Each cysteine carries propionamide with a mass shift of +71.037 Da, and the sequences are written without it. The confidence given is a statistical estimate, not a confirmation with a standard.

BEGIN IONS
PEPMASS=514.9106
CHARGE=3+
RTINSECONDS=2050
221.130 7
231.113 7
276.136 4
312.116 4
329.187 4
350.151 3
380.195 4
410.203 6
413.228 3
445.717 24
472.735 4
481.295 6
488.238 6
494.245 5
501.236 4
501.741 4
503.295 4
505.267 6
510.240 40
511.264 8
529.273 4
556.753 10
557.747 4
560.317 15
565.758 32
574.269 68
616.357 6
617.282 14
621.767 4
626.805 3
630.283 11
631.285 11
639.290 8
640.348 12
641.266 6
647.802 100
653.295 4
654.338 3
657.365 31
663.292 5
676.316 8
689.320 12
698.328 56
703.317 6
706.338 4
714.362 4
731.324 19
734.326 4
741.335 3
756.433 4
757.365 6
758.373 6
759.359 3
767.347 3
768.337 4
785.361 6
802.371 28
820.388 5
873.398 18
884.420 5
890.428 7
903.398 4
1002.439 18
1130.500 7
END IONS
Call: FTFQEAANECRR
Certainty: 99%
Molecular formula: C65H99N21O21S
Calculated mass: 1541.7045 Da
Explained intensity: 67%
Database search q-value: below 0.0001
From protein: Aggrecan core protein (ACAN, P16112)
Species: Homo sapiens
Stretches of unproven order: A7-E9, C10-R12
Fragment ions: 647.802: y10²⁺ | 574.269: y9²⁺ | 698.328: y11²⁺ | 510.240: y8²⁺ | 565.758: y9-NH3²⁺ | 802.371: y6-NH3 | 445.717: y7²⁺ | 731.324: y5-NH3 | 1002.439: y8-NH3 | 873.398: y7-NH3 | 617.282: y4-NH3 | 689.320: y11-H2O²⁺ | 639.290: y10-NH3²⁺ | 890.428: y7 | 221.130: a2 | 231.113: b2-H2O | 1130.500: y9-NH3 | 488.238: y3-NH3 | 410.203: y6²⁺ | 505.267: y3 | 501.741: y8-H2O²⁺ 13C | 653.295: b5 | 276.136: int. FQ | 501.236: y8-H2O²⁺

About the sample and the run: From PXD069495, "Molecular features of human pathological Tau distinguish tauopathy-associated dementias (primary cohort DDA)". The sample is from Homo sapiens. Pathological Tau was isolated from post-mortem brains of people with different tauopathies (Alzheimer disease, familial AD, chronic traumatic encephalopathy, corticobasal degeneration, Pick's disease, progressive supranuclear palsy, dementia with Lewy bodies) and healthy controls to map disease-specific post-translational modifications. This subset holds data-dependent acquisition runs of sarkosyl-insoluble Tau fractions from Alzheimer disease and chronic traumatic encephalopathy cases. Recorded for this sample: material: cerebral cortex; clinical group: Alzheimer disease; extract: sarkosyl-insoluble fraction. For digestion, trypsin was used. Mass spectrometer: timsTOF Pro.